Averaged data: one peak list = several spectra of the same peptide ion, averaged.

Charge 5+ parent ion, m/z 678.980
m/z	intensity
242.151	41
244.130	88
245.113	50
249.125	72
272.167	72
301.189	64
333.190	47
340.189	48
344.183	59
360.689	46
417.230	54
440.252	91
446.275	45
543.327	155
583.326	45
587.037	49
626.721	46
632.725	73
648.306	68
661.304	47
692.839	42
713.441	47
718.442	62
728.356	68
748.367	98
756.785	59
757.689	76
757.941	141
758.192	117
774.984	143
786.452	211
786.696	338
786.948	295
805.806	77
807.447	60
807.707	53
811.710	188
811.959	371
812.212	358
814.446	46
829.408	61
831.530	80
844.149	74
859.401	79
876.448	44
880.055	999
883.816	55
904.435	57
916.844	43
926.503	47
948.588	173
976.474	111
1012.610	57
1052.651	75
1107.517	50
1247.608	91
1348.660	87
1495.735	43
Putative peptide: FTDDRLIDFMLQHPILINRPIVVTPLGTR
Estimated probability: 99%
Modifications: none | Chemical formula: C155H252N42O41S | Calculated monoisotopic mass: 3389.8646 Da | Intensity explained: 41%
Marked peaks: 242.151 is internal-LQ, 249.125 is b2, 272.167 is y5++, 333.190 is y3, 446.275 is y4, 543.327 is y5, 587.037 is y16+++, 632.725 is y17+++, 718.442 is y13++, 748.367 is b6, 756.785 is y20+++, 774.984 is y14++, 805.806 is y21+++, 831.530 is y15++, 844.149 is y22+++, 880.055 is y16++, 948.588 is y17++, 976.474 is b8, 1012.610 is y18++, 1052.651 is y10, 1495.735 is b12

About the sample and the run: In terms of species, the sample is from Escherichia coli. Peptides were fragmented with HCD.